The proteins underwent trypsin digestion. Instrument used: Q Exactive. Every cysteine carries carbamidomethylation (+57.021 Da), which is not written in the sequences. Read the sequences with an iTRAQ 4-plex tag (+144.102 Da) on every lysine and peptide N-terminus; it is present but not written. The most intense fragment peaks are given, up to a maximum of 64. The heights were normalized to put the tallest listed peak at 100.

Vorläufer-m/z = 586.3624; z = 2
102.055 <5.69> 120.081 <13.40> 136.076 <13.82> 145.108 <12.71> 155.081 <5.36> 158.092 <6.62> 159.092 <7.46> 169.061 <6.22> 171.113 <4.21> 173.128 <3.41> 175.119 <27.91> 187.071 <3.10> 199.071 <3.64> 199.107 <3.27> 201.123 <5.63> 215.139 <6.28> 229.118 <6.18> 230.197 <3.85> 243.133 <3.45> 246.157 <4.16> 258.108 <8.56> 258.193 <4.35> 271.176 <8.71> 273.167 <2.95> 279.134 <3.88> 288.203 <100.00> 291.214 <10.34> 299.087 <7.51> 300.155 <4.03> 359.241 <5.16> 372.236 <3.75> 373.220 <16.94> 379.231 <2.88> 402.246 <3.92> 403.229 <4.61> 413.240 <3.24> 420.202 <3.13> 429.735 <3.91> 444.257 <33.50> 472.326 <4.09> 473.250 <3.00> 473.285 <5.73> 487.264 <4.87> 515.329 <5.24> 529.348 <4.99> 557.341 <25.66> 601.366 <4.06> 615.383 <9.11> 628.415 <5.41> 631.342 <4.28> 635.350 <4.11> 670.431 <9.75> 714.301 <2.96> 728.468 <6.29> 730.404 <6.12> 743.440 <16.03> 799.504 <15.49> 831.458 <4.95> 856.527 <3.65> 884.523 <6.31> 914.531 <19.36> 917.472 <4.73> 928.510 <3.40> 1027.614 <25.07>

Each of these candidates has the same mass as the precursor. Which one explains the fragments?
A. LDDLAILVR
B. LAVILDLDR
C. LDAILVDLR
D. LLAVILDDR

LDAILVDLR, candidate C.

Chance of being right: 99%
Peak identities:
  145.108 tag ion
  158.092 y1-NH3
  175.119 y1
  187.071 internal-DA
  201.123 internal-DL-CO
  229.118 internal-DL
  230.197 a1
  258.193 b1
  271.176 y2-NH3
  288.203 y2
  300.155 internal-DAI
  373.220 b2
  403.229 y3
  413.240 internal-DAIL
  444.257 b3
  529.348 a4
  557.341 b4
  615.383 y5
  670.431 b5
  728.468 y6
  799.504 y7
  856.527 a7
  884.523 b7
  914.531 y8